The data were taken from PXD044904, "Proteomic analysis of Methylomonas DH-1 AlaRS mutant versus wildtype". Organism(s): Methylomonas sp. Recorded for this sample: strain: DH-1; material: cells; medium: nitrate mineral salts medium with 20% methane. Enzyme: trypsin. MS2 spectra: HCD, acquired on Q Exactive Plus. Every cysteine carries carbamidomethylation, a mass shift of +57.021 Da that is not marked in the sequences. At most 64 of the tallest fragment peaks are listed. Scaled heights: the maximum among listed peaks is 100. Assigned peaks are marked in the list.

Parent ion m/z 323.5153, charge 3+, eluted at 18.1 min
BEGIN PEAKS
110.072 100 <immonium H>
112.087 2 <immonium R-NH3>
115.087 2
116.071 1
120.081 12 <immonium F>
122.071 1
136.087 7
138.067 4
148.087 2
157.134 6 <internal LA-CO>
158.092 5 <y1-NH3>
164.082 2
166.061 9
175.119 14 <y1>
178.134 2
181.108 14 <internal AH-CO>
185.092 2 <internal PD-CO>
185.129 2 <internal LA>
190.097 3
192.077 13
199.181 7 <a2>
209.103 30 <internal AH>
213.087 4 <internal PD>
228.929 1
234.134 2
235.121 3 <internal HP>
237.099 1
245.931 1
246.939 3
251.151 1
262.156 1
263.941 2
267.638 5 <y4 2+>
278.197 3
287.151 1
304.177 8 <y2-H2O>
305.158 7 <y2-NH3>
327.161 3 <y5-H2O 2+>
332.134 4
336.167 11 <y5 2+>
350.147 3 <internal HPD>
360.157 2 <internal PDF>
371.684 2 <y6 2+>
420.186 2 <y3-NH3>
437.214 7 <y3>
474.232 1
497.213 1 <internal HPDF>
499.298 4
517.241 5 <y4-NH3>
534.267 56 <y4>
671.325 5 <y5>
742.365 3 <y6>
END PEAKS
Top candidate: ILAHPDFR (prob. 99%)
Modifications: none
Molecular formula: C45H69N13O11
Calculated mass: 967.5240 Da
Explained intensity: 81%
Bonds covered: 5 of 7
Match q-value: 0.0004
Observed mass: 967.524 Da
Residues the ladder does not order: D6-F7